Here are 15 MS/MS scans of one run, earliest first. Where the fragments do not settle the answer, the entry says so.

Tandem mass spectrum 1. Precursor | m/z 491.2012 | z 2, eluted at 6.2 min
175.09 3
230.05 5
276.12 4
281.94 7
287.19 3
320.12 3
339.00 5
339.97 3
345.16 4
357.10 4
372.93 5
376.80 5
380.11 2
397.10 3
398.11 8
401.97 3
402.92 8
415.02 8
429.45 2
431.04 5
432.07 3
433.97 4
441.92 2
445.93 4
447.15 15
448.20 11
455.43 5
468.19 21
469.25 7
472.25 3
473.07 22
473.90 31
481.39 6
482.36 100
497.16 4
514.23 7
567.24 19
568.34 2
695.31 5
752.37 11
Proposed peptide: unidentified

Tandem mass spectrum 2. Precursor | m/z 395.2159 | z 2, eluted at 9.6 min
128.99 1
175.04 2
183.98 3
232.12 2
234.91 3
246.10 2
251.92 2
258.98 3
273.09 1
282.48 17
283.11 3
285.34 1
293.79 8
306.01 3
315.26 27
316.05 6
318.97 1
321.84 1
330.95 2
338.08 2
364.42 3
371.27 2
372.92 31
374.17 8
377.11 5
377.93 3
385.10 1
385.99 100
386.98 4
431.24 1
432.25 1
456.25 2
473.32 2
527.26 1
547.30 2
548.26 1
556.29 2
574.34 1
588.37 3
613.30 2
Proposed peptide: QSSIGAAR
How sure: strong, 95%
Formula: C31H56N12O12; Theoretical neutral mass: 788.4141 Da; Precursor error: +4.0 ppm; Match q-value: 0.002
Fragment ions:
175.04 y1 +R
246.10 y2 +A
385.99 precursor-H2O(2+)

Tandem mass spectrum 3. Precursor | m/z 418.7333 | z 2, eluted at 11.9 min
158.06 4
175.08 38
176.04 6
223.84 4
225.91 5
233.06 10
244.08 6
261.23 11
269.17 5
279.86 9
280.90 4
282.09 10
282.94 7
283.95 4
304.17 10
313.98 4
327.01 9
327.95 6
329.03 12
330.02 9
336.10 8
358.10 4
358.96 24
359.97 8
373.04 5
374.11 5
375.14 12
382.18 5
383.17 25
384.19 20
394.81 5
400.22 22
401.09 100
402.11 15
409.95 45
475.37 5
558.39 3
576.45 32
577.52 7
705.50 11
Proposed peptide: METTVKK
How sure: moderate, 75%
Fragment ions:
475.37 y4
576.45 y5 +T
705.50 y6 +E
261.23 b2 +ME
558.39 y5-H2O
279.86 y5-H2O(2+)
233.06 a2
409.95 precursor-H2O(2+)
577.52 y5 isotope

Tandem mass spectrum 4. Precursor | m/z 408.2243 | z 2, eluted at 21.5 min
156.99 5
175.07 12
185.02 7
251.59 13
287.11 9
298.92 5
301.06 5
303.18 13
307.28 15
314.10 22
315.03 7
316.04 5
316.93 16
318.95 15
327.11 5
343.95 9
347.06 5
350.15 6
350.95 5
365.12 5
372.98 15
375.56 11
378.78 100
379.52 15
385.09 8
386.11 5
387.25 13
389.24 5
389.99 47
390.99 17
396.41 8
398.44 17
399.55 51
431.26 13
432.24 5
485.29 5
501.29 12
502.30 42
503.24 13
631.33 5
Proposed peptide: unidentified

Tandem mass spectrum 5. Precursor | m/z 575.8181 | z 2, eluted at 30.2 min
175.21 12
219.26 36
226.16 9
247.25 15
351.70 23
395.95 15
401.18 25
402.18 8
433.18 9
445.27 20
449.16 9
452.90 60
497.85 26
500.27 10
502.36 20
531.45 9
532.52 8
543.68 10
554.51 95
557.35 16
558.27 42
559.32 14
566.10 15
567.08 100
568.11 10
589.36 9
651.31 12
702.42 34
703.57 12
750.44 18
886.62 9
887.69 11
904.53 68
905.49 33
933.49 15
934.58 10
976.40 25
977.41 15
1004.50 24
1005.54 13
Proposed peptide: FVSDLRSQAK
How sure: strong, 95%
Formula: C50H83N15O16; Theoretical neutral mass: 1149.6142 Da; Precursor error: +6.4 ppm; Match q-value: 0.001
Fragment ions:
433.18 y4
589.36 y5 +R
702.42 y6 +L
351.70 y6(2+)
904.53 y8 +SD
452.90 y8(2+)
502.36 y9(2+) +V
247.25 b2 +FV
449.16 b4 +SD
933.49 b8
1004.50 b9 +A
219.26 a2
567.08 precursor-H2O(2+)
703.57 y6 isotope
905.49 y8 isotope
934.58 b8 isotope
1005.54 b9 isotope

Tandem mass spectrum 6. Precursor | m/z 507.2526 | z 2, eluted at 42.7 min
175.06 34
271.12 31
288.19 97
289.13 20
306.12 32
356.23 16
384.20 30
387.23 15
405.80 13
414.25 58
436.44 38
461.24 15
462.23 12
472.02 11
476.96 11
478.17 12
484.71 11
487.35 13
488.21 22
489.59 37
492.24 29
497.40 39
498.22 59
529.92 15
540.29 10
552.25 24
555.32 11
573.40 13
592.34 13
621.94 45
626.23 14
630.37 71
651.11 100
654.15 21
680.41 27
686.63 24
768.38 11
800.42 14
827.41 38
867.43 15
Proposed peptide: ADFQEYLK
How sure: strong, 95%
Formula: C47H68N10O15; Theoretical neutral mass: 1012.4866 Da; Precursor error: +4.0 ppm; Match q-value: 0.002
Fragment ions:
552.25 y4
680.41 y5 +Q
827.41 y6 +F
414.25 y6(2+)
472.02 y7(2+) +D
867.43 b7
306.12 a3
498.22 precursor-H2O(2+)

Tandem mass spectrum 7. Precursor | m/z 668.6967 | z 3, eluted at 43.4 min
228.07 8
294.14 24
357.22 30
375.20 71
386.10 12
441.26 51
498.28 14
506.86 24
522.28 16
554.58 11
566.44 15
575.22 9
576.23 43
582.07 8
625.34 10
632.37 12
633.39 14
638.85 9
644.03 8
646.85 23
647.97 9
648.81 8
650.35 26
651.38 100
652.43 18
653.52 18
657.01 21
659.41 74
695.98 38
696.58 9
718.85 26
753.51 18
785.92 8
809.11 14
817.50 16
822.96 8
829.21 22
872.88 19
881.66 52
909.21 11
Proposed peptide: unidentified

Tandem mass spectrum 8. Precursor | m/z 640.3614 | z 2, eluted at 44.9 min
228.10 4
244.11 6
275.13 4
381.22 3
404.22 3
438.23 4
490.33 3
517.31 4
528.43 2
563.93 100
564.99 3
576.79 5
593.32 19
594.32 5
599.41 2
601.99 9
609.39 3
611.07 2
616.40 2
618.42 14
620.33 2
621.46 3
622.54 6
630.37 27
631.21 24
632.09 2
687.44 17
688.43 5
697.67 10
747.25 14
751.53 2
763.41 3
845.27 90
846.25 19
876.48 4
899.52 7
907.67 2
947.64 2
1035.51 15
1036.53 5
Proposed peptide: [-17.0265]-QLRPDAVIATGR
How sure: very strong, 98%
Formula: C55H94N18O17; Theoretical neutral mass: 1278.7044 Da; Precursor error: +3.0 ppm; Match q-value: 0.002
Fragment ions:
404.22 y4
517.31 y5 +I
616.40 y6 +V
687.44 y7 +A
899.52 y9 +PD
528.43 y10(2+) +R
381.22 b3 +[-17.0265]-QLR
593.32 b5 +PD
763.41 b7 +AV
876.48 b8 +I
947.64 b9 +A
599.41 y6-NH3
594.32 b5 isotope
688.43 y7 isotope

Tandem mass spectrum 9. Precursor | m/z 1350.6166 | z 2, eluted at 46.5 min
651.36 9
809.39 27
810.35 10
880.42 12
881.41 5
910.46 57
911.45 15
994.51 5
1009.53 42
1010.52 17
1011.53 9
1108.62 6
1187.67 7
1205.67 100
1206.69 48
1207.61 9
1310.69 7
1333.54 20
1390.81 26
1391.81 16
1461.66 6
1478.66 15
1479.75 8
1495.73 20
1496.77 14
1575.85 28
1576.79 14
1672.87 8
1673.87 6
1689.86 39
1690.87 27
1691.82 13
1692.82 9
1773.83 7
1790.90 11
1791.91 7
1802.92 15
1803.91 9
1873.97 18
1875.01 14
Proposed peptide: no confident match

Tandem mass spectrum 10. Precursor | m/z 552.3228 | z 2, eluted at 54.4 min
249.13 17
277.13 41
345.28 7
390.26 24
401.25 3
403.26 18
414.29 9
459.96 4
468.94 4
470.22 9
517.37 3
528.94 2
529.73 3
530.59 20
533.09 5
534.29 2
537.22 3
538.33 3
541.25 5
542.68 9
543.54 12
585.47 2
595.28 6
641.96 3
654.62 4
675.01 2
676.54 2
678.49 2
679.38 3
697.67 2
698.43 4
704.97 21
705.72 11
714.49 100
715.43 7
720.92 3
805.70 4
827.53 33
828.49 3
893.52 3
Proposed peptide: YLIPEEVLK
How sure: very weak, 25%
Fragment ions:
714.49 y6
827.53 y7 +I
414.29 y7(2+)
277.13 b2 +YL
390.26 b3 +I
249.13 a2
543.54 precursor-H2O(2+)
715.43 y6 isotope
828.49 y7 isotope

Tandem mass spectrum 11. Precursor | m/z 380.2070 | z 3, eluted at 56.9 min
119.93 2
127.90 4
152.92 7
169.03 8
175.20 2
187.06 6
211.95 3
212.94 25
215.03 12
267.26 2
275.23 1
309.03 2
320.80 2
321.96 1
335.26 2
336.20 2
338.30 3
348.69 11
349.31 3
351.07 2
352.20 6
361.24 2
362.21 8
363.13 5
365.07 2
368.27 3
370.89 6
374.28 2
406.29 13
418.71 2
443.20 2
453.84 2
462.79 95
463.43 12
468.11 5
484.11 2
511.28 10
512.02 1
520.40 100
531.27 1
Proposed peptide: VDLDAFFRR
How sure: strong, 90%
Formula: C52H79N15O14; Theoretical neutral mass: 1137.5931 Da; Precursor error: +5.3 ppm; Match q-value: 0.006
Fragment ions:
348.69 y5(2+)
406.29 y6(2+) +D
462.79 y7(2+) +L
520.40 y8(2+) +D
215.03 b2 +VD
443.20 b4 +LD
511.28 y8-H2O(2+)
187.06 a2

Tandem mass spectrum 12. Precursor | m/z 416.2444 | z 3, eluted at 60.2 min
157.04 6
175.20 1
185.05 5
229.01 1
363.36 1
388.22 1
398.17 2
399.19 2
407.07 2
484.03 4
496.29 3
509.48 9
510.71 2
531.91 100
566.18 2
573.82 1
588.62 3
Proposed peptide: AIADLIAEFRK
How sure: strong, 90%
Formula: C57H95N15O16; Theoretical neutral mass: 1245.7081 Da; Precursor error: +2.6 ppm; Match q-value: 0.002
Fragment ions:
496.29 y8(2+)
531.91 y9(2+) +A
588.62 y10(2+) +I
185.05 b2 +AI
157.04 a2

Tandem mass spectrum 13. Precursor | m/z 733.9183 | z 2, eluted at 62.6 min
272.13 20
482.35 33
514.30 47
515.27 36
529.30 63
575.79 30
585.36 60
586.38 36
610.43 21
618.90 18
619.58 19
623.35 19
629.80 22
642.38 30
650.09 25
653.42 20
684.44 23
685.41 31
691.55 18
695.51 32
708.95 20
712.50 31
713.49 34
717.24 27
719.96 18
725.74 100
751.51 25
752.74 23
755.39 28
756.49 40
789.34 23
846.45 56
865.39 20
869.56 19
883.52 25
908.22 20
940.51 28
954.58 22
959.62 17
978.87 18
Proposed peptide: TESPIALAVAPLER
How sure: moderate, 80%
Fragment ions:
514.30 y4
585.36 y5 +A
684.44 y6 +V
755.39 y7 +A
618.90 y12(2+)
712.50 b7
725.74 precursor-NH3(2+)

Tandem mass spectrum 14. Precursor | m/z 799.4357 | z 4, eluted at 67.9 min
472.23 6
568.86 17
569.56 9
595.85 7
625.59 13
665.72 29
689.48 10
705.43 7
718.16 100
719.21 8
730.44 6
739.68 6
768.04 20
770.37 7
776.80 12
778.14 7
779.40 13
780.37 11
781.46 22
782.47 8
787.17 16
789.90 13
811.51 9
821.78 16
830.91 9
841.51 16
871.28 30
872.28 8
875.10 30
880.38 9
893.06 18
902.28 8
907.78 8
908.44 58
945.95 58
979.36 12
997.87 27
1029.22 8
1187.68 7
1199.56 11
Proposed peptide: no peptide assigned

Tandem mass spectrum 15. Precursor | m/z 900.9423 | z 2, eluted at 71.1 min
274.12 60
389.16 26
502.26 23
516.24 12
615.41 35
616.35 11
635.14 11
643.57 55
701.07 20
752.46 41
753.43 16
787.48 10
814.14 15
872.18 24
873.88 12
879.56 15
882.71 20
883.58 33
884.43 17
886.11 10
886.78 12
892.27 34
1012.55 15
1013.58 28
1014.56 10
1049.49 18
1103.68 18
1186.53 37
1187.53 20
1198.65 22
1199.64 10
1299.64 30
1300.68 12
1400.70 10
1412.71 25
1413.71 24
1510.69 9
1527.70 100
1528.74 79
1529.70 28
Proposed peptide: no confident match

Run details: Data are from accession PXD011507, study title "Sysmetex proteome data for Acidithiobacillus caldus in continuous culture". Taxonomy: Acidithiobacillus caldus. Sample details: strain: DSM 8584; genome: GCF_000175575.2; setting: axenic continuous culture, 38 °C; medium: Mackintosh basal salt medium with 5 mM potassium tetrathionate, pH 2.0. Digested with trypsin. Instrument = LTQ Orbitrap Elite; fragmentation = CID. Fragment masses are of low resolution, good to about 0.5 m/z.